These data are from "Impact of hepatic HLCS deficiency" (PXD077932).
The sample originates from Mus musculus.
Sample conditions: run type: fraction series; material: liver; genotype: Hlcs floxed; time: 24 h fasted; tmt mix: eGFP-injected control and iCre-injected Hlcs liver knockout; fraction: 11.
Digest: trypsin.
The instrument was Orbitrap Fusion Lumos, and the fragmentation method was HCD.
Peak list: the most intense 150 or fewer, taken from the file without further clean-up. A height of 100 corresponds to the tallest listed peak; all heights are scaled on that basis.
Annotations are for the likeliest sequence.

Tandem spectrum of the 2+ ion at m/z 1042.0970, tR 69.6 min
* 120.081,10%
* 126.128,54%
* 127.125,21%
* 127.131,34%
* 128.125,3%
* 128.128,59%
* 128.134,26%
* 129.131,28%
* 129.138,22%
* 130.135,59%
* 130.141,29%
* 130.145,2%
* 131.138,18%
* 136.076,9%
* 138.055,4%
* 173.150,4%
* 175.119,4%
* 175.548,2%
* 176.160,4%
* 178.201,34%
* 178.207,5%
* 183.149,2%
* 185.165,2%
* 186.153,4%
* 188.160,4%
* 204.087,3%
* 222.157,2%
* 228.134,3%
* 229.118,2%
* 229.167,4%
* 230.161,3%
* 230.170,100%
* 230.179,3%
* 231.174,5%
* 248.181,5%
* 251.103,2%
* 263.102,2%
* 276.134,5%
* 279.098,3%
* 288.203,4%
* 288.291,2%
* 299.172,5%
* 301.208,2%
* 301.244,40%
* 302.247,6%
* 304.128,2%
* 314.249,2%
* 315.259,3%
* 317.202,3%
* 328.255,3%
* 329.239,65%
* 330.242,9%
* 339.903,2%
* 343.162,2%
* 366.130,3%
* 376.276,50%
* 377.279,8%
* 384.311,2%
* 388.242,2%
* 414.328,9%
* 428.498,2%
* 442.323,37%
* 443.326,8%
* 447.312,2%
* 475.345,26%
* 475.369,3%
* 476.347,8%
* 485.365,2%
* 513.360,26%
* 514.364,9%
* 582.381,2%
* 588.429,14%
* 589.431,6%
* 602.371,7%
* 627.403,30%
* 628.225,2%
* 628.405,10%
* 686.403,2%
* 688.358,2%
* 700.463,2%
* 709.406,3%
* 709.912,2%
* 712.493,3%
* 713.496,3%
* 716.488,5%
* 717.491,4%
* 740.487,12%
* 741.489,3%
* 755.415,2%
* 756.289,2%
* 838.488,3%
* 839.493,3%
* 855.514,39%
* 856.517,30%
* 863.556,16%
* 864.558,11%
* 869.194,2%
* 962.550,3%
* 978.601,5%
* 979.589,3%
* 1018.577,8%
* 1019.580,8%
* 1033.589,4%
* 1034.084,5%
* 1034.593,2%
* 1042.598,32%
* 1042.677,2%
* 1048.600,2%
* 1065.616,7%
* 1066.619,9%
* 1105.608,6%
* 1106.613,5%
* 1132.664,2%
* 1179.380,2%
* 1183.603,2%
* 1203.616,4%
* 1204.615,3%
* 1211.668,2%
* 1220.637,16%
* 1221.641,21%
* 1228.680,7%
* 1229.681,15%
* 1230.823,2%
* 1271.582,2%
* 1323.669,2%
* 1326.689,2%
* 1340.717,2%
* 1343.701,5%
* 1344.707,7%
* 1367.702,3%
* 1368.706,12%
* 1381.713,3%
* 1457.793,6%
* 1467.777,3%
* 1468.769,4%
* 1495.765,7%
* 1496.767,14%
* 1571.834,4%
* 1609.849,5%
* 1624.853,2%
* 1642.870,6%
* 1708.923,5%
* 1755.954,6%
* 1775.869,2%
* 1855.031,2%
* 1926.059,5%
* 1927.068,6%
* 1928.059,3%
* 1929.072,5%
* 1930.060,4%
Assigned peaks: 376.28 is y1 +K[+229.1629]; 475.35 is y2 +V; 588.43 is y3 +I; 716.49 is y4 +Q; 863.56 is y5 +F; 1065.62 is y7 +SD; 1228.68 is y8 +Y; 1343.70 is y9 +D; 329.24 is b1 +[+229.1629]-V; 442.32 is b2 +I; 513.36 is b3 +A; 627.40 is b4 +N; 740.49 is b5 +L; 855.51 is b6 +D; 1018.58 is b7 +Y; 1105.61 is b8 +S; 1220.64 is b9 +D; 1367.70 is b10 +F; 1495.77 is b11 +Q; 1326.69 is y9-NH3; 1624.85 is y12-NH3; 838.49 is b6-NH3; 1203.62 is b9-NH3; 301.24 is a1; 414.33 is a2; 485.37 is a3; 712.49 is a5; 1467.78 is a11; 1033.59 is precursor-NH3++; 228.13 is internal NL; 229.12 is internal LD; 251.10 is internal YS; 263.10 is internal DF; 276.13 is internal FQ; 279.10 is internal DY; 299.17 is internal IAN; 343.16 is internal NLD; 366.13 is internal DYS; 120.08 is F immonium; 136.08 is Y immonium; 230.17 is cleaved tag; 126.13 is reporter ion; 127.13 is reporter ion; 127.13 is reporter ion; 128.13 is reporter ion; 128.13 is reporter ion; 128.13 is reporter ion; 129.13 is reporter ion; 129.14 is reporter ion; 130.14 is reporter ion; 130.14 is reporter ion; 130.15 is reporter ion; 131.14 is reporter ion; 231.17 is cleaved tag 13C; 302.25 is a1 13C; 330.24 is b1 13C; 377.28 is y1 13C; 443.33 is b2 13C; 476.35 is y2 13C; 514.36 is b3 13C; 589.43 is y3 13C; 628.41 is b4 13C; 717.49 is y4 13C; 741.49 is b5 13C; 839.49 is b6-NH3 13C; 856.52 is b6 13C; 864.56 is y5 13C; 1019.58 is b7 13C; 1034.08 is precursor-NH3++ 13C; 1034.59 is precursor-NH3++ 13C2; 1066.62 is y7 13C; 1106.61 is b8 13C; 1204.62 is b9-NH3 13C; 1221.64 is b9 13C; 1344.71 is y9 13C; 1468.77 is a11 13C
Putative peptide: [+229.1629]-VIANLDYSDFQIVK[+229.1629], 99%
Modifications: a TMT 6/10/11-plex tag on the N-terminus and a TMT 6/10/11-plex tag on K14
Formula: C91[13C]8H157N19[15N]2O27
Calculated mass: 2082.1767 Da
Error: +1.3 ppm
Intensity explained: 78%
Bonds covered: 13 of 13
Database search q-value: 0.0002
Species: Mus musculus
Neutral mass: 2082.179 Da
Order not fixed by the main ion series: none